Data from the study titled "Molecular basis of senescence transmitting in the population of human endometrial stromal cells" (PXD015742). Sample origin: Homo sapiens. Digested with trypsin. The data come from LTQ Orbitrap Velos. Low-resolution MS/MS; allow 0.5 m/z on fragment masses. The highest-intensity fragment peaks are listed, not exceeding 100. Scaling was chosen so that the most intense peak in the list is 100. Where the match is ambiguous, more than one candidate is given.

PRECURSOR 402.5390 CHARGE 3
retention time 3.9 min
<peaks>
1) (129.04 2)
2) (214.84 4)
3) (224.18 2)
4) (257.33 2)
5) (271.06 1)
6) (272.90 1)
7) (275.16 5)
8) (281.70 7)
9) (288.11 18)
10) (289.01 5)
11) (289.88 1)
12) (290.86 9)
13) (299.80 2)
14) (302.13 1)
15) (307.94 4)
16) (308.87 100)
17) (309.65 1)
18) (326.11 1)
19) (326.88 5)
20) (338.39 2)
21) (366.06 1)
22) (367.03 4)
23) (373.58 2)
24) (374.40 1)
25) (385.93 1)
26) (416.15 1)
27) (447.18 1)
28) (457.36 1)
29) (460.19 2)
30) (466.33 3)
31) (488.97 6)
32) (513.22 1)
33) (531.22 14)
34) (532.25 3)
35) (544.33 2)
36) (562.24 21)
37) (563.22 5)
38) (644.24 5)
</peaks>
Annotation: y2 (288.11), y6 (644.24), b6 (562.24), b6^2 (281.70), y9-18^2 (466.33), y11-17^2 (531.22), b6 M+1 (563.22)
Matches:
#1 QGATGFGQGNIR (60%)
#2 RMKEEEQAGK (5%)
More than one peptide fits the precursor and some of the fragments.
Measured neutral mass: 1204.595 Da